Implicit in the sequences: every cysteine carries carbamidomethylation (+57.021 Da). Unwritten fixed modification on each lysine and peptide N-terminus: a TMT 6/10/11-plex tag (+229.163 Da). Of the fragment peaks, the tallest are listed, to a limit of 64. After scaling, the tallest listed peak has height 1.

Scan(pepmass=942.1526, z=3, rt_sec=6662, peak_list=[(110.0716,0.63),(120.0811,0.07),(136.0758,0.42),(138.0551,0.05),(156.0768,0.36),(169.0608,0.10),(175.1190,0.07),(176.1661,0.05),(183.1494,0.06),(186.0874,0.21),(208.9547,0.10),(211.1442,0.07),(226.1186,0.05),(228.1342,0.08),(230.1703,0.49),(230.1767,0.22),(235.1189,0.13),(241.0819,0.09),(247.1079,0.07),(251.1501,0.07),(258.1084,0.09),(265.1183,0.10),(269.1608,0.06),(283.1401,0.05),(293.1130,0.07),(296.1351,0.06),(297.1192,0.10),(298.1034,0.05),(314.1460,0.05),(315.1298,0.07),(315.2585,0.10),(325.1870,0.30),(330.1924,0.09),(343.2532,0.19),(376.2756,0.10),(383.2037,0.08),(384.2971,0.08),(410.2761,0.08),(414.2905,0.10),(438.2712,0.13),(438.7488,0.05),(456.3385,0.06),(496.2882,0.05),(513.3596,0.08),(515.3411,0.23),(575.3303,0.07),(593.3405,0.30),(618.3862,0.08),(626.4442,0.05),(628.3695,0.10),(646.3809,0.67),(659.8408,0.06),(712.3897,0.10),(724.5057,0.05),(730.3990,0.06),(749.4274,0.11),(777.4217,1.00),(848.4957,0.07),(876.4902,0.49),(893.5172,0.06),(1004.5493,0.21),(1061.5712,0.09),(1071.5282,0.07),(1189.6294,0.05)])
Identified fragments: 156.0768 -> y1; 269.1608 -> y2; 383.2037 -> y3; 496.2882 -> y4; 593.3405 -> y5; 730.3990 -> y6; 343.2532 -> b1; 414.2905 -> b2; 515.3411 -> b3; 646.3809 -> b4; 777.4217 -> b5; 876.4902 -> b6; 1004.5493 -> b7; 1061.5712 -> b8; 1189.6294 -> b9; 251.1501 -> y2-H2O; 628.3695 -> b4-H2O; 315.2585 -> a1; 618.3862 -> a4; 749.4274 -> a5; 848.4957 -> a6; 183.1494 -> internal PL-CO; 186.0874 -> internal QG; 211.1442 -> internal PL; 228.1342 -> internal VQ; 235.1189 -> internal HP; 258.1084 -> internal QE; 265.1183 -> internal EY-CO; 293.1130 -> internal EY; 297.1192 -> internal GQE-H2O; 314.1460 -> internal QGQ; 315.1298 -> internal GQE; 325.1870 -> internal PLN; 438.2712 -> internal PLNL; 110.0716 -> imm. H; 136.0758 -> imm. Y; 230.1703 -> intact tag
Hits:
* LATMMVQGQEYEAGGSVIHPLNLH | firm, 99%
Formula: C121[13C]4H199N32[15N]O37S2
Monoisotopic mass: 2823.4251 Da
Precursor error: +3.9 ppm
Intensity explained: 79%
Backbone bonds with an ion: 15 of 23
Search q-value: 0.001
Species: Homo sapiens
Cleavage: one end was not made by the enzyme

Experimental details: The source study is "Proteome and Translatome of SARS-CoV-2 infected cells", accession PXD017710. The sample material stems from Homo sapiens. Sample details: run type: fraction series; material: cells; fraction: 7. Enzymatic digestion was performed using trypsin. MS2 spectra: HCD, acquired on Q Exactive HF.